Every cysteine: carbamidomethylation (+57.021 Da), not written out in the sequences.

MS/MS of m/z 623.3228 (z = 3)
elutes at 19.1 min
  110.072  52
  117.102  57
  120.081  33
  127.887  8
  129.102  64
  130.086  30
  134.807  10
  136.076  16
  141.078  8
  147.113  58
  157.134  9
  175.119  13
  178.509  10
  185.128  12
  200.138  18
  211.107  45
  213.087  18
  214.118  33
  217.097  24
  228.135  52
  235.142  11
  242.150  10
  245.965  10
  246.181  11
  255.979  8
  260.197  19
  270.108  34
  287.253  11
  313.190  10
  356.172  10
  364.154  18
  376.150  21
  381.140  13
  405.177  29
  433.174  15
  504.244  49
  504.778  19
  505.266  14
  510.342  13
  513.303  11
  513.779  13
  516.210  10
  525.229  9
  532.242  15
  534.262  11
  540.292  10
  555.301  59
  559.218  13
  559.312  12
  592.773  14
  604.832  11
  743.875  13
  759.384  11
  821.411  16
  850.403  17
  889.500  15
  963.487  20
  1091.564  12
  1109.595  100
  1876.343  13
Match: VQGPDYVPGSKDDLHIK - 99%
Monoisotopic mass: 1866.9476 Da | Precursor mass error: -0.5 ppm | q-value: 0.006 | Protein: Elongation factor 2 (H312_02739, A0A059EXU3) | Protein's organism: Anncaliia algerae | Precursor neutral mass: 1866.947 Da
Assigned peaks:
immonium H	110.072
y1-H2O	129.102
y1-NH3	130.086
immonium Y	136.076
y1	147.113
a2	200.138
b2-NH3	211.107
b2	228.135
y2	260.197
internal GPD	270.108
y5^2	313.190
internal PDY	376.150
internal GPDY	433.174
y4	510.342
y10^2	555.301
y11^2	604.832
y13^2	743.875
y10-H2O	1091.564
y10	1109.595

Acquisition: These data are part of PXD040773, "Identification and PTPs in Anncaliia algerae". The sample originates from Anncaliia algerae. Spores germinated 2 h at 20 °C; polar tubes sonicated and purified by centrifugation; proteins extracted (total SDS/DTT, SDS, or sequential SDS then DTT), trypsin digested; nano-LC C18, Q Exactive HF-X, data-dependent acquisition, Mascot search. Sample conditions: material: purified polar tubes from germinated spores; extract: 2.5% SDS extract. Proteins were proteolysed with trypsin. Peptides were fragmented with HCD.